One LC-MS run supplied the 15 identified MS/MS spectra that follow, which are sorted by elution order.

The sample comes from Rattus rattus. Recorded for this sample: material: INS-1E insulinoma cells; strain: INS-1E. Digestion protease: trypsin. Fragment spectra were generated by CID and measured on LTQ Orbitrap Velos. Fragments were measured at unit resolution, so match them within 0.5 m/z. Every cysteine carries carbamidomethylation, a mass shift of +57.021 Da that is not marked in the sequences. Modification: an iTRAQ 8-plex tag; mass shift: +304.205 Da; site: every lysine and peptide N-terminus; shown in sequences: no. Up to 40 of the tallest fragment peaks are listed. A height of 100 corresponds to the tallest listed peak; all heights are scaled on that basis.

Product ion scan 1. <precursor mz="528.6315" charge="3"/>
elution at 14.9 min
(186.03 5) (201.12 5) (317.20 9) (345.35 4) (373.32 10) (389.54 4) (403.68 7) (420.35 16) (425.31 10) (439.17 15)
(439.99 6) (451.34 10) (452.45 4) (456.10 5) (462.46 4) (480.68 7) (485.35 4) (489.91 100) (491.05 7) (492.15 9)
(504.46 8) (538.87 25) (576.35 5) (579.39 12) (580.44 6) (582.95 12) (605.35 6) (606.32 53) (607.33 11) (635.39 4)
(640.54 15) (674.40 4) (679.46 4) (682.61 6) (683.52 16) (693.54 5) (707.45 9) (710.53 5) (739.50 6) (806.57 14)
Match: DADERIEK
Confidence: fairly confident, 90%
Competing matches: ADSEVAQAGK - doubtful, 5%
More than one sequence is compatible with the scan.
Formula: C53[13C]14H114N18[15N]2O23; Monoisotopic mass: 1582.8776 Da
Annotated peaks, taking the likeliest candidate: 420.35 = b1, 425.31 = y4^2+, 451.34 = y1, 452.45 = y1 isotope, 489.91 = y5^2+, 582.95 = y7^2+, 606.32 = b3, 607.33 = b3 isotope, 693.54 = y3

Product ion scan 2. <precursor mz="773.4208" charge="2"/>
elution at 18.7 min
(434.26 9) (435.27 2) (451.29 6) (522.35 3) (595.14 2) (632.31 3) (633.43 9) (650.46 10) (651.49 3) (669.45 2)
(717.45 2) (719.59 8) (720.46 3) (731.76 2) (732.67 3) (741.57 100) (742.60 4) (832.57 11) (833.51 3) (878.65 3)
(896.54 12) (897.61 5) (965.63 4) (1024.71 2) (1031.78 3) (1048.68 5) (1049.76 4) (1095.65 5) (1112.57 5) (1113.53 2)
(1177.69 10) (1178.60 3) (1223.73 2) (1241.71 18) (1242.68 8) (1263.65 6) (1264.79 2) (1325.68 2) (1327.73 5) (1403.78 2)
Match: EM[Oxidation]SIDQAK
Confidence: confident, 99%
Competing matches: none
Formula: C51[13C]14H112N16[15N]2O22S; Monoisotopic mass: 1544.8330 Da
Annotated peaks: 434.26 = b1, 435.27 = b1 isotope, 451.29 = y1, 522.35 = y2, 632.31 = y3-H2O, 633.43 = y3-NH3, 650.46 = y3, 651.49 = y3 isotope, 896.54 = b5, 897.61 = b5 isotope, 965.63 = y6, 1024.71 = b6, 1112.57 = y7, 1113.53 = y7 isotope

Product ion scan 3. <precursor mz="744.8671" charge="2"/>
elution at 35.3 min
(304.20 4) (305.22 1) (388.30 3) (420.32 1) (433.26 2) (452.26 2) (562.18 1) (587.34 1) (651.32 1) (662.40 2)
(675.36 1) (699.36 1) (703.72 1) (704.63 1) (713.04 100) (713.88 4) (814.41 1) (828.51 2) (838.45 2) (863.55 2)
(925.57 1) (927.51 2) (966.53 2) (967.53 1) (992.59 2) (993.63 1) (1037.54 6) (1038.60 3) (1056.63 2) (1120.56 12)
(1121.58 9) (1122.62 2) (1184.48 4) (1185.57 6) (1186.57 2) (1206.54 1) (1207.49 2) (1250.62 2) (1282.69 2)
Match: M[Oxidation]AQYLEEER
Confidence: fairly confident, 90%
Competing matches: none
Formula: C56[13C]7H101N16[15N]O22S; Monoisotopic mass: 1487.7233 Da
Annotated peaks: 304.20 = y2, 433.26 = y3, 452.26 = b1, 814.41 = b4, 838.45 = y6, 927.51 = b5, 966.53 = y7, 967.53 = y7 isotope, 1037.54 = y8, 1185.57 = b7, 1186.57 = b7 isotope

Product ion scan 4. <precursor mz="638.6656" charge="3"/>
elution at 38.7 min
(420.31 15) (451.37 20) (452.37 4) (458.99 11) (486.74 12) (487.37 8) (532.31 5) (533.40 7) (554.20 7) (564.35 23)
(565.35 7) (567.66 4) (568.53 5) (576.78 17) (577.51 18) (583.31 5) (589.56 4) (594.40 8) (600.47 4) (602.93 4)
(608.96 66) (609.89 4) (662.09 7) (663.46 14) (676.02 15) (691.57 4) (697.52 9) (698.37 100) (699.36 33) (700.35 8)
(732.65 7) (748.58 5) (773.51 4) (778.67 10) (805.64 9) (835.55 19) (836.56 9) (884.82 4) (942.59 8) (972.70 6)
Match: DYDPM[Oxidation]HGDVIK
Confidence: confident, 99%
Competing matches: none
Formula: C70[13C]14H132N20[15N]2O26S; Monoisotopic mass: 1912.9814 Da; Source protein: Tyrosine-protein kinase Lyn (Lyn, Q07014)
Annotated peaks: 420.31 = b1, 451.37 = y1, 452.37 = y1 isotope, 486.74 = y6^2+, 564.35 = y2, 583.31 = b2, 608.96 = y8^2+, 663.46 = y3, 676.02 = b9^2+, 698.37 = b3, 699.36 = b3 isotope, 778.67 = y4, 835.55 = y5, 836.56 = y5 isotope, 942.59 = b5, 972.70 = y6

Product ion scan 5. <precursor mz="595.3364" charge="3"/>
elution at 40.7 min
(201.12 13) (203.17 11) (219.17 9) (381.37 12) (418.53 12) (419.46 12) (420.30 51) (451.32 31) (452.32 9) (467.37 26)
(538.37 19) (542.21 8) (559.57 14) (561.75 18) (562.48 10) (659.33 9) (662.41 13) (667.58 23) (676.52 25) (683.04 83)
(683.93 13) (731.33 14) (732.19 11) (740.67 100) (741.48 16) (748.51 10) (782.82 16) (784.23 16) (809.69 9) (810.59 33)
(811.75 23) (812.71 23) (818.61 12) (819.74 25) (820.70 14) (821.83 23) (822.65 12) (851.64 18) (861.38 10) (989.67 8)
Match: DLERDGLTEK
Confidence: fairly confident, 95%
Competing matches: none
Formula: C62[13C]14H130N20[15N]2O26; Monoisotopic mass: 1782.9937 Da; Source protein: DNA (cytosine-5)-methyltransferase 1 (Dnmt1, Q9Z330)
Annotated peaks: 420.30 = b1, 451.32 = y1, 452.32 = y1 isotope, 467.37 = b5^2+, 561.75 = y7^2+, 662.41 = b3, 667.58 = b9^2+, 683.04 = y9^2+, 818.61 = b4, 851.64 = y5

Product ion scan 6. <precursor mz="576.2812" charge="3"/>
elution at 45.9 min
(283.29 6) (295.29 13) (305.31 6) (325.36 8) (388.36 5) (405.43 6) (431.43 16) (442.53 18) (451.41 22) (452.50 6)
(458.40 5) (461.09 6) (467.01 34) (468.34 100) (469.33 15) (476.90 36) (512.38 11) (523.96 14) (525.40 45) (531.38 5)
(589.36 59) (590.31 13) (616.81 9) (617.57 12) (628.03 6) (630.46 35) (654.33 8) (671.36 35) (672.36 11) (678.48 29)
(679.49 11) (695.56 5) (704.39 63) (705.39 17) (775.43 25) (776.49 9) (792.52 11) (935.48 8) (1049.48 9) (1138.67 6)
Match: YPLNCADPTSER
Confidence: confident, 99%
Competing matches: none
Formula: C66[13C]7H115N20[15N]O25S; Monoisotopic mass: 1725.8299 Da; Source protein: Tyrosine-protein phosphatase non-receptor type 11 (Ptpn11, P41499)
Annotated peaks: 283.29 = b2^2+, 295.29 = y5^2+, 388.36 = y7^2+, 468.34 = b1 or y8^2+, 476.90 = b5^2+, 512.38 = b6^2+, 525.40 = y9^2+, 589.36 = y5, 590.31 = y5 isotope, 630.46 = y11^2+, 678.48 = b3, 679.49 = b3 isotope, 704.39 = y6, 705.39 = y6 isotope, 775.43 = y7, 776.49 = y7 isotope, 792.52 = b4, 1049.48 = y9, 1138.67 = b7

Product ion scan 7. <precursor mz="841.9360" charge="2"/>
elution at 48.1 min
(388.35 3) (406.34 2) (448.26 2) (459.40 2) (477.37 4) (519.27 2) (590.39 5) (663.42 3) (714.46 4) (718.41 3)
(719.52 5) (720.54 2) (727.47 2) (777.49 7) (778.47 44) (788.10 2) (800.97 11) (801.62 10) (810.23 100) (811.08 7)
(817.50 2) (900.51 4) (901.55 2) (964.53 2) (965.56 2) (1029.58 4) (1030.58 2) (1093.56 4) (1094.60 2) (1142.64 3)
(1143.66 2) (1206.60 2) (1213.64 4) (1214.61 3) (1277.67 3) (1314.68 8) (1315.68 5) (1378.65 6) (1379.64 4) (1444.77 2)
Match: TALEM[Oxidation]VQAAGTDR
Confidence: fairly confident, 90%
Competing matches: none
Formula: C62[13C]7H119N20[15N]O25S; Monoisotopic mass: 1681.8612 Da; Source protein: DNA-directed RNA polymerases I and III subunit RPAC2 (Polr1d, A0A8I6AK96)
Annotated peaks: 406.34 = b1, 448.26 = y4, 459.40 = b2-H2O, 477.37 = b2, 519.27 = y5, 718.41 = y7, 719.52 = b4, 720.54 = b4 isotope, 817.50 = y8, 964.53 = y9, 965.56 = b6, 1206.60 = y11, 1277.67 = y12

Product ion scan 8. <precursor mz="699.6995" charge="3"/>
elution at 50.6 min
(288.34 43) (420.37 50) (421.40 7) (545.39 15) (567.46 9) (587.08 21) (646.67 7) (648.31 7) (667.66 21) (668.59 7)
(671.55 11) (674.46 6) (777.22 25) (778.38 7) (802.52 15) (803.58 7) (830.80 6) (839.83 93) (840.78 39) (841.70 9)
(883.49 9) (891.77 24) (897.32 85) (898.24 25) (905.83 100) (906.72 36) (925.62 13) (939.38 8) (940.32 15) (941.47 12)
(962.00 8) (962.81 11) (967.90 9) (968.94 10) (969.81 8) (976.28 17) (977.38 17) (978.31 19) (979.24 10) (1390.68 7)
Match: DFQTETIRQEQELR
Confidence: confident, 99%
Competing matches: none
Formula: C82[13C]7H145N26[15N]O31; Monoisotopic mass: 2096.0805 Da
Annotated peaks: 288.34 = y2, 420.37 = b1, 421.40 = b1 isotope, 545.39 = y4, 567.46 = b2, 587.08 = y9^2+, 648.31 = b8^2+, 674.46 = y5, 777.22 = b10^2+, 802.52 = y6, 803.58 = y6 isotope, 839.83 = y13^2+, 905.83 = b12^2+, 925.62 = b5, 962.00 = b13^2+

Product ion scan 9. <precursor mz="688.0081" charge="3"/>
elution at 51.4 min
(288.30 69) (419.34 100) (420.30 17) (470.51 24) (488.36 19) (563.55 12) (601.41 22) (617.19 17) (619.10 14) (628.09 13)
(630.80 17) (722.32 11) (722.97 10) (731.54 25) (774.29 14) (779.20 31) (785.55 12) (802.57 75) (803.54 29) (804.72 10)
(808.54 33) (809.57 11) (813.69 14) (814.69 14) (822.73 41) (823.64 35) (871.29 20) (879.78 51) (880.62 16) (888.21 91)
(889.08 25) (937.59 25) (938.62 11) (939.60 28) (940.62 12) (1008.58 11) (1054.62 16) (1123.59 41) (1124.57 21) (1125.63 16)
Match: NPYEEADHNSLAEIR
Confidence: confident, 99%
Competing matches: none
Formula: C81[13C]7H136N25[15N]O31; Monoisotopic mass: 2061.0070 Da; Source protein: Alpha-1,6-mannosylglycoprotein 6-beta-N-acetylglucosaminyltransferase A (Mgat5, Q08834)
Annotated peaks: 288.30 = y2, 419.34 = b1, 420.30 = b1 isotope, 470.51 = y8^2+, 488.36 = y4, 563.55 = y10^2+, 601.41 = y5, 619.10 = y11-H2O^2+, 628.09 = y11^2+, 630.80 = b8^2+, 731.54 = b10^2+, 774.29 = y13^2+, 779.20 = b11-H2O^2+, 785.55 = y7-NH3, 802.57 = y7, 803.54 = y7 isotope, 808.54 = b4, 809.57 = b4 isotope, 814.69 = b12-H2O^2+, 822.73 = y14^2+, 888.21 = b13^2+, 937.59 = b5, 938.62 = b5 isotope, 939.60 = y8, 940.62 = y8 isotope, 1008.58 = b6, 1054.62 = y9, 1123.59 = b7, 1124.57 = b7 isotope

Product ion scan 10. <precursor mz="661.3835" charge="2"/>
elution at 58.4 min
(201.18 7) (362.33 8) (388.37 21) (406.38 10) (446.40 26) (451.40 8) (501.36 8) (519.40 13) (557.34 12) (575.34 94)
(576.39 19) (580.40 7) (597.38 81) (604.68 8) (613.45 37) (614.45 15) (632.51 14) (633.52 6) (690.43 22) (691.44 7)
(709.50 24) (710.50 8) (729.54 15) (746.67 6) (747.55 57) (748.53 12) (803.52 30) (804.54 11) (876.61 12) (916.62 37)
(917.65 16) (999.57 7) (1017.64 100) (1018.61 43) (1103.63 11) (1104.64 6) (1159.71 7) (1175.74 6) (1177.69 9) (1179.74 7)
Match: TLLDESLAR
Confidence: confident, 99%
Competing matches: none
Formula: C50[13C]7H100N15[15N]O19; Monoisotopic mass: 1320.7556 Da; Source protein: Integrator complex subunit 12 (Ints12, Q68FR3)
Annotated peaks: 406.38 = b1, 446.40 = y4, 501.36 = b2-H2O, 519.40 = b2, 557.34 = y5-H2O, 575.34 = y5, 576.39 = y5 isotope, 604.68 = a3, 632.51 = b3, 633.52 = b3 isotope, 690.43 = y6, 691.44 = y6 isotope, 729.54 = b4-H2O, 747.55 = b4, 748.53 = b4 isotope, 803.52 = y7, 804.54 = y7 isotope, 876.61 = b5, 916.62 = y8, 917.65 = y8 isotope

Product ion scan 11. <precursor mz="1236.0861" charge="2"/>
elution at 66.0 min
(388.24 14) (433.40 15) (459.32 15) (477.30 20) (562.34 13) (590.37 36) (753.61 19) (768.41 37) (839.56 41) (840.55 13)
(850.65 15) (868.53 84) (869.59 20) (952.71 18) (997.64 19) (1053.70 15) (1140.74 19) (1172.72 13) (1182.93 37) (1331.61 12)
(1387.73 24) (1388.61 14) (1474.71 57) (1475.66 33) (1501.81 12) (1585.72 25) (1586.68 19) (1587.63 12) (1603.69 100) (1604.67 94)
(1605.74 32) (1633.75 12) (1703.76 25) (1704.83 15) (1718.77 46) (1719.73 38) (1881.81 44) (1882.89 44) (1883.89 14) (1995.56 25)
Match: TALYDESCSSTLASTFSNGR
Confidence: confident, 99%
Competing matches: none
Formula: C96[13C]7H163N28[15N]O39S; Monoisotopic mass: 2470.1589 Da; Source protein: Neuroendocrine convertase 2 (Pcsk2, P28841)
Annotated peaks: 433.40 = y4, 459.32 = b2-H2O, 477.30 = b2, 562.34 = a3 or y5-H2O, 590.37 = b3, 753.61 = b4, 768.41 = y7, 839.56 = y8, 850.65 = b5-H2O, 868.53 = b5, 869.59 = b5 isotope, 952.71 = y9, 997.64 = b6, 1053.70 = y10, 1140.74 = y11, 1331.61 = b9, 1387.73 = y13, 1388.61 = y13 isotope, 1474.71 = y14, 1475.66 = y14 isotope, 1501.81 = b11-H2O, 1585.72 = y15-H2O, 1586.68 = y15-H2O isotope, 1603.69 = y15, 1604.67 = y15 isotope, 1703.76 = b13, 1704.83 = b13 isotope, 1718.77 = y16, 1719.73 = y16 isotope, 1881.81 = y17, 1882.89 = y17 isotope

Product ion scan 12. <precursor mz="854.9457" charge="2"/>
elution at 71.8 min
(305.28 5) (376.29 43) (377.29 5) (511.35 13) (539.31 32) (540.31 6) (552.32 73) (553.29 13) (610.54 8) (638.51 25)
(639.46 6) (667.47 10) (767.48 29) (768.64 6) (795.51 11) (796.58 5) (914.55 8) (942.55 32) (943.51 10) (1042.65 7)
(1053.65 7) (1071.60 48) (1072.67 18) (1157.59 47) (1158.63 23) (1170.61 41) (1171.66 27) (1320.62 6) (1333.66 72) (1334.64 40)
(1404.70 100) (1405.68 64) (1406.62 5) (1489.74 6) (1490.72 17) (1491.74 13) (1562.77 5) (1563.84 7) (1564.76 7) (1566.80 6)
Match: AYVEFQDYITR
Confidence: confident, 99%
Competing matches: none
Formula: C72[13C]7H117N18[15N]O23; Monoisotopic mass: 1707.8775 Da; Source protein: Nuclear receptor subfamily 2 group C member 1 (Nr2c1, Q8VIJ4)
Annotated peaks: 376.29 = b1, 377.29 = b1 isotope, 511.35 = a2, 539.31 = b2, 540.31 = b2 isotope, 552.32 = y4, 553.29 = y4 isotope, 610.54 = a3, 638.51 = b3, 639.46 = b3 isotope, 667.47 = y5, 767.48 = b4, 768.64 = b4 isotope, 795.51 = y6, 796.58 = y6 isotope, 914.55 = b5, 942.55 = y7, 943.51 = y7 isotope, 1042.65 = b6, 1053.65 = y8-H2O, 1071.60 = y8, 1072.67 = y8 isotope, 1157.59 = b7, 1158.63 = b7 isotope, 1170.61 = y9, 1171.66 = y9 isotope, 1320.62 = b8, 1333.66 = y10, 1334.64 = y10 isotope

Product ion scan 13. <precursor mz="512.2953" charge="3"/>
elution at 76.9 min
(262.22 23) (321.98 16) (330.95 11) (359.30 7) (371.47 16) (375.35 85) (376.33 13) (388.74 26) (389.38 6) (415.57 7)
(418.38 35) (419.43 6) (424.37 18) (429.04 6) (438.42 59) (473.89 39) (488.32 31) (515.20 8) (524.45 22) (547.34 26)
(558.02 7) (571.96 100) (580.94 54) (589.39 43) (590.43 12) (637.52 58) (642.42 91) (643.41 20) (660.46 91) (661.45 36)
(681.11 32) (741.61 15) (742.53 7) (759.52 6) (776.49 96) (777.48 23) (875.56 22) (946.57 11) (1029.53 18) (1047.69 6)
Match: IENDVATILSR
Confidence: confident, 99%
Competing matches: none
Formula: C59[13C]7H115N18[15N]O22; Monoisotopic mass: 1533.8669 Da; Source protein: Actin-binding protein WASF1 (Wasf1, Q5BJU7)
Annotated peaks: 262.22 = y2, 321.98 = y6-H2O^2+, 330.95 = y6^2+, 371.47 = y7-H2O^2+, 375.35 = y3, 376.33 = y3 isotope, 388.74 = b4^2+, 418.38 = b1, 419.43 = b1 isotope, 429.04 = y8-H2O^2+, 438.42 = b5^2+, 473.89 = b6^2+, 488.32 = y4, 515.20 = b7-H2O^2+, 524.45 = b7^2+, 547.34 = b2, 571.96 = b8-H2O^2+, 580.94 = b8^2+, 589.39 = y5, 590.43 = y5 isotope, 637.52 = b9^2+, 660.46 = y6, 681.11 = b10^2+, 759.52 = y7, 776.49 = b4, 777.48 = b4 isotope, 875.56 = b5, 946.57 = b6, 1029.53 = b7-H2O, 1047.69 = b7

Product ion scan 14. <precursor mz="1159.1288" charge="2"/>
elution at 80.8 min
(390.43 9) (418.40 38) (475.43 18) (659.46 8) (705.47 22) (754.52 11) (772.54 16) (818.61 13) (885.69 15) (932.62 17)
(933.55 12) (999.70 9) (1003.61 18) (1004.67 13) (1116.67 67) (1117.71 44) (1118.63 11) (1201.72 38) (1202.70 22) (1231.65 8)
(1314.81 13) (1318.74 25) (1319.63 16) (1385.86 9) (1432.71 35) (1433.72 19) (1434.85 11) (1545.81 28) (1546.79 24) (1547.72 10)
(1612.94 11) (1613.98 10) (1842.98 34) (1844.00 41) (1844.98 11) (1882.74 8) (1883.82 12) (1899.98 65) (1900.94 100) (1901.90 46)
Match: IGPSILNSDLANLGAECLR
Confidence: confident, 99%
Competing matches: none
Formula: C92[13C]7H169N28[15N]O32S; Monoisotopic mass: 2316.2414 Da; Source protein: Ribulose-phosphate 3-epimerase (Rpe, A0A8I6GEB4)
Annotated peaks: 390.43 = a1, 418.40 = b1, 475.43 = b2, 659.46 = b4, 705.47 = y6, 754.52 = b5-H2O, 772.54 = b5, 818.61 = y7, 885.69 = b6, 932.62 = y8, 933.55 = y8 isotope, 999.70 = b7, 1003.61 = y9, 1004.67 = y9 isotope, 1116.67 = y10, 1117.71 = y10 isotope, 1201.72 = b9, 1202.70 = b9 isotope, 1231.65 = y11, 1314.81 = b10, 1318.74 = y12, 1319.63 = y12 isotope, 1385.86 = b11, 1432.71 = y13, 1433.72 = y13 isotope, 1545.81 = y14, 1546.79 = y14 isotope, 1612.94 = b13, 1613.98 = b13 isotope, 1842.98 = y17, 1844.00 = y17 isotope, 1899.98 = y18

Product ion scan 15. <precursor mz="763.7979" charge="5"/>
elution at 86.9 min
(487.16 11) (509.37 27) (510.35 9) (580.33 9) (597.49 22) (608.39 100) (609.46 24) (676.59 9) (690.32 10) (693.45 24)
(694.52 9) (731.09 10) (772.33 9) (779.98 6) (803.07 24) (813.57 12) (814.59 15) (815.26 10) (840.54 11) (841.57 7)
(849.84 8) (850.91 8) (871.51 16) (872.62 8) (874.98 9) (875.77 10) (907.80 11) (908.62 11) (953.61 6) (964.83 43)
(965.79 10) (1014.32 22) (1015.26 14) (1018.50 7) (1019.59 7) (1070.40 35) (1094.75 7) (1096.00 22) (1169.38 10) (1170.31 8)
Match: GFVPNM[Oxidation]QVEGVFYVNDALEKLM[Oxidation]FEELR
Confidence: confident, 99%
Competing matches: none
Formula: C159[13C]14H268N40[15N]2O50S2; Monoisotopic mass: 3813.9571 Da; Source protein: RNA-splicing ligase RtcB homolog (Rtcb, Q6AYT3)
Annotated peaks: 509.37 = b2, 510.35 = b2 isotope, 580.33 = a3, 608.39 = b3, 609.46 = b3 isotope, 676.59 = y14^3+ or y5-NH3, 693.45 = y5, 694.52 = y5 isotope, 779.98 = y16^3+, 814.59 = y10^2+, 840.54 = y6, 841.57 = y6 isotope, 874.98 = y19^3+, 953.61 = y7, 964.83 = y13^2+, 1014.32 = y14^2+, 1096.00 = y15^2+, 1169.38 = y16^2+